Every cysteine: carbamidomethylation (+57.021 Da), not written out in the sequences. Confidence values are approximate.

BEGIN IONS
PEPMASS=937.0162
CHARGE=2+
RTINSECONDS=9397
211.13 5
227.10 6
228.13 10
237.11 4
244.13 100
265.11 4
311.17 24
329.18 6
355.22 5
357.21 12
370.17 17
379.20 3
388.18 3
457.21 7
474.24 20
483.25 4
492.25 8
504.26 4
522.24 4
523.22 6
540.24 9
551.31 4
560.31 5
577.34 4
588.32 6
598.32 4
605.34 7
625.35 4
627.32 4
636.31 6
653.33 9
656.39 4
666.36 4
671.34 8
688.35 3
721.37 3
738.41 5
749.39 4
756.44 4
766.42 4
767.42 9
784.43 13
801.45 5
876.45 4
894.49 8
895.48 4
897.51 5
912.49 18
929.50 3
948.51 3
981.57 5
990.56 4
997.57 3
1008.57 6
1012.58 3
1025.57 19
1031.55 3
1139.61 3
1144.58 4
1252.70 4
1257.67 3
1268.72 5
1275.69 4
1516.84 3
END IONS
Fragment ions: y2 +PQ 244.13, y3 +L 357.21, b2 +NI 228.13, b3 +T 329.18, b4 +Y 492.25, b5 +L 605.34, y2-NH3 227.10, b3-H2O 311.17, b4-H2O 474.24, b11-H2O 1144.58, a5 577.34, int. PSGQ 370.17, int. PSGQS 457.21
First choice: NITYLPSGQSTLLQLPQ
Match confidence: very likely, 90%
Elemental formula: C84H137N21O27; Monoisotopic mass: 1871.9993 Da; Error: +9.9 ppm; Matched intensity: 45%; Backbone bonds with an ion: 6 of 16; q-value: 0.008; Protein match: Prohibitin (phb1.S, A0A974H0G9); Protein positions: 256-272; Organism: Xenopus laevis; Neutral mass: 1872.018 Da; Residues whose order the peaks leave open: N1-I2, P6-Q14, P16-Q17

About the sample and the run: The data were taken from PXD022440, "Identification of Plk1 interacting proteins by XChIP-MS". The sample derives from Xenopus laevis. Cleaved with trypsin. MS/MS acquired on TripleTOF 4600.